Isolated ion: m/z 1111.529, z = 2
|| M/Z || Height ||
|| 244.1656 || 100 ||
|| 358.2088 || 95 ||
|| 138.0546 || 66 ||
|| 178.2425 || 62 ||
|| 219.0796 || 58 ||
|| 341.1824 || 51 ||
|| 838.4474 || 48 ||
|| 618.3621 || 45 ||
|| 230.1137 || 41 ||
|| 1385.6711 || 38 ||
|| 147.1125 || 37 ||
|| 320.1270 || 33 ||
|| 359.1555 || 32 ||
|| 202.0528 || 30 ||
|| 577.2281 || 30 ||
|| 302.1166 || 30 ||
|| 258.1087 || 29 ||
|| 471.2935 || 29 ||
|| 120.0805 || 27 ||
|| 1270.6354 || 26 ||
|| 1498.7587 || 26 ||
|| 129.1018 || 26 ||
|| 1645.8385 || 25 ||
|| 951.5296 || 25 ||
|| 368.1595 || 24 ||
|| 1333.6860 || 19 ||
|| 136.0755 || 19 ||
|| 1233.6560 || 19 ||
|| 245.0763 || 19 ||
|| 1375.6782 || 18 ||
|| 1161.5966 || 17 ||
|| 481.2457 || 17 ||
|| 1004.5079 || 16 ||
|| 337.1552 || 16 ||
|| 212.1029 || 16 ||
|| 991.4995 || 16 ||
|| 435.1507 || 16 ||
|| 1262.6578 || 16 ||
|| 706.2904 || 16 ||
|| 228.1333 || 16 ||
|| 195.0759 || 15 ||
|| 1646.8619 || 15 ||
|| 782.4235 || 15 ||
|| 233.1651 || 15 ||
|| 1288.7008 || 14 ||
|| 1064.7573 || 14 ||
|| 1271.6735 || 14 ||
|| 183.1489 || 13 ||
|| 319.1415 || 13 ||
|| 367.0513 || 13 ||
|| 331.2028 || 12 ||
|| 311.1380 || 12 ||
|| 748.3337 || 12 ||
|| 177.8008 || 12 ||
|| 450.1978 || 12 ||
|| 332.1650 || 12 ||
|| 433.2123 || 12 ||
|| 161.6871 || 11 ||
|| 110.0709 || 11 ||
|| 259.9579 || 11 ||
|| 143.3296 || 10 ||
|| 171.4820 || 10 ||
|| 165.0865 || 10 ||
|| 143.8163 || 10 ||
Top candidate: AM(+15.99)TQEFIDEW(+3.99)LGYFINPK (fairly high)
Calculated monoisotopic mass: 2221.0402 Da
Explained intensity: 63%
Bonds covered: 13 of 17
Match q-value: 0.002
Observed mass: 2221.043 Da
Annotated peaks:
- 120.08: immonium F
- 129.10: y1-H2O
- 136.08: immonium Y
- 147.11: y1
- 212.10: int(NP)
- 219.08: b2
- 228.13: int(IN)
- 230.11: int(TQ)
- 244.17: y2
- 245.08: int(DE)
- 258.11: int(QE)
- 302.12: b3-H2O
- 311.14: int(YF)
- 320.13: b3
- 341.18: y3-NH3
- 358.21: y3
- 359.16: int(TQE)
- 368.16: int(GYF)
- 435.15: int(DEW(+3.99))
- 471.29: y4
- 481.25: int(LGYF)
- 577.23: b5
- 618.36: y5
- 706.29: b6-H2O
- 838.45: y7
- 951.53: y8
- 1270.64: y10
- 1385.67: y11
- 1498.76: y12
- 1645.84: y13

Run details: Derived from Prevotella intermedia ATCC 25611 = DSM 20706. Conditions of this sample: strain: ATCC 25611; medium: brain-heart infusion and tryptic soy broth with hemin, vitamin K and cysteine; time: 24 h growth. Enzyme used for proteolysis: trypsin. Measured on Orbitrap Fusion Lumos.